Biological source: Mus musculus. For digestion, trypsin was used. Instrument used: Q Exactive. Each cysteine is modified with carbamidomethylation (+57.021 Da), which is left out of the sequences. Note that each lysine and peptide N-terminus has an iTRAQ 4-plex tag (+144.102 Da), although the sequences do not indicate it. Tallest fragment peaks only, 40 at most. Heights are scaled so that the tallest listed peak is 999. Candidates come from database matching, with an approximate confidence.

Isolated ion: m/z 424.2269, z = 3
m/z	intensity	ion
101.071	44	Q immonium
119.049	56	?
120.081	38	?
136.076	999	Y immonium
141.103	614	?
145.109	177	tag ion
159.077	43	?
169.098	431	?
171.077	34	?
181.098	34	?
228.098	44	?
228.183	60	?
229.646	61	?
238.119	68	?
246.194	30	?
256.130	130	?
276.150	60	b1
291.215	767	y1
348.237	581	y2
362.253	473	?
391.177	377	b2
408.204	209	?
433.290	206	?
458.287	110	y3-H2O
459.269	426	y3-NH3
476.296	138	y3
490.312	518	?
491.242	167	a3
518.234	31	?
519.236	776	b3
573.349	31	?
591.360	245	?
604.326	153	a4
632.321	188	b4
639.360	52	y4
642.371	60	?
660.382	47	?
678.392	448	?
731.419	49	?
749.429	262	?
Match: MDQLYQGK
Confidence: 99%
Alternatives: -
Modifications: only the fixed ones | Bonds covered: 7 of 7 | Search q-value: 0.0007 | Source protein: Izumo sperm-egg fusion protein 4 (Izumo4, D3Z690) | Protein positions: 97-104 | Neutral mass: 1269.659 Da | Residues whose order the peaks leave open: none